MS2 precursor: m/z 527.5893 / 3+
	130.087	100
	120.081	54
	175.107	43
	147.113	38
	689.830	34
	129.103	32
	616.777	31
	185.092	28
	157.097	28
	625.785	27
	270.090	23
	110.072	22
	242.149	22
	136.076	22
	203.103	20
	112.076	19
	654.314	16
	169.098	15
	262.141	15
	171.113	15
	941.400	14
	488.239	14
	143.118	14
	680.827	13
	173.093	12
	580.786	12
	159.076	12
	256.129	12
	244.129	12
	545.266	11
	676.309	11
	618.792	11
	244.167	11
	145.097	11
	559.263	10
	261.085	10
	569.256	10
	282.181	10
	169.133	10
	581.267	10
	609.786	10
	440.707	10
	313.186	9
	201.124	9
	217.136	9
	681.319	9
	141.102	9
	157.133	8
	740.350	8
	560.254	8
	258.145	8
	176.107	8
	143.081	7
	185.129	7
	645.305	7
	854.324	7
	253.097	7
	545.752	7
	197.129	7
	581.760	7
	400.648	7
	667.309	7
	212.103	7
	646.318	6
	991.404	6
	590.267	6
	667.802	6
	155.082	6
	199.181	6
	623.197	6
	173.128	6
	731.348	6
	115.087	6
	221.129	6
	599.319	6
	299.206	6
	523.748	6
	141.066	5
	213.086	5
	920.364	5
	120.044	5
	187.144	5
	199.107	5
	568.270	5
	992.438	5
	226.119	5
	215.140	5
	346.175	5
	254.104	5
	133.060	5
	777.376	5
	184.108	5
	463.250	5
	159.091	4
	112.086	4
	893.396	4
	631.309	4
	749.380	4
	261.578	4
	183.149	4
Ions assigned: y1 +K 147.113; y2 +D 262.141; y4 +PE 488.239; y7 +D(+37.95)VN 854.324; y10++ +ALV 569.256; y11++ +V 618.792; y12++ +A 654.314; y13++ +A 689.830; y14++ +T 740.350; b2 +TT 203.103; y1-H2O 129.103; y1-NH3 130.087; y2-H2O 244.129; y10-H2O++ 560.254; y11-H2O++ 609.786; y12-H2O++ 645.305; y13-H2O++ 680.827; y13-NH3++ 681.319; y14-H2O++ 731.348; b2-H2O 185.092; b3-H2O 256.129; a2 175.107; internal AAV 242.149; internal AAVA 313.186
Peptide: TTAAVALVDVNPEDK with a calcium ion in place of two protons (+37.947 Da); the site is not settled
Match confidence: 0.90
Source protein: Large ribosomal subunit protein eL8 (rpl-7A, Q966C6)
Position in protein: 199-213
Species: Caenorhabditis elegans
Measured neutral mass: 1579.746 Da

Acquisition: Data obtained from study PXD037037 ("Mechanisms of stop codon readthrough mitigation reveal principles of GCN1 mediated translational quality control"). Species in the dataset: Caenorhabditis elegans and Homo sapiens. Protein cleavage by trypsin. For these measurements the instrument was Q Exactive HF and fragmentation was done by HCD.